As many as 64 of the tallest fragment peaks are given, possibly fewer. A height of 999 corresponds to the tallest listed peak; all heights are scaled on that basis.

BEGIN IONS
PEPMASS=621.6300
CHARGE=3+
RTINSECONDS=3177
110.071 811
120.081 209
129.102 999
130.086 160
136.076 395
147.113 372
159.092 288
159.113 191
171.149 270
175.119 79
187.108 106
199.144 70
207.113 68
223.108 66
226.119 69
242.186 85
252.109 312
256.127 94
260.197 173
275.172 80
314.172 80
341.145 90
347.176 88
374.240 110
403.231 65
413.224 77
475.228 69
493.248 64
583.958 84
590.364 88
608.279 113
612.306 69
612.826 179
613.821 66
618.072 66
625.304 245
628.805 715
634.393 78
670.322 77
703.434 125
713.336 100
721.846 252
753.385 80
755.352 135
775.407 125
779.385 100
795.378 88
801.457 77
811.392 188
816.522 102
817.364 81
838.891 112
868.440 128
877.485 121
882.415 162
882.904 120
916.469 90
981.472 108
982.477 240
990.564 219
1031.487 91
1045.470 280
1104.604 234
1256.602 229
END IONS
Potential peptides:
* VSSFWPQDYKPDTHR - 0.90
Chemical formula: C85H119N23O25 | Monoisotopic mass: 1861.8747 Da | Share of listed intensity explained: 43% | Bond coverage: 10 of 14 | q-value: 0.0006 | Protein match: Sarcalumenin (Srl, Q7TQ48) | Location: 289-303 | Taxon: Mus musculus | Precursor neutral mass: 1861.868 Da | Stretches of unproven order: P6-Q7, Y9-K10, P11-D12, T13-H14
Ion assignments: 110.071 (H immonium), 628.805 (y10^2), 136.076 (Y immonium), 159.092 (W immonium), 721.846 (y11^2), 625.304 (y5), 1256.602 (y10), 120.081 (F immonium), 159.113 (a2), 882.415 (y14^2), 608.279 (y5-17), 838.891 (y13^2), 187.108 (b2), 713.336 (y11-17^2), 256.127 (b3-18), 1031.487 (y8), 341.145 (int. PQD), 916.469 (y7), 795.378 (y12^2), 175.119 (y1), 413.224 (y3), 226.119 (int. PQ), 207.113 (y3^2)

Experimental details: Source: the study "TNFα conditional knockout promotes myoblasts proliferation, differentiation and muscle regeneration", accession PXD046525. Source organism: Mus musculus. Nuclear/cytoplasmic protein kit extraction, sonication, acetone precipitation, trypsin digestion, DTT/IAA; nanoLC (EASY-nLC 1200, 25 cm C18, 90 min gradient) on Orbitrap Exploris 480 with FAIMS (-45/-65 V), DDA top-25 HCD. Experimental condition: material: primary myoblasts; genotype: floxed control (Tnf flox); time: 2 days differentiation; extract: cytoplasmic protein fraction. The enzyme used for digestion was trypsin. Instrument and fragmentation method: Orbitrap Exploris 480, HCD.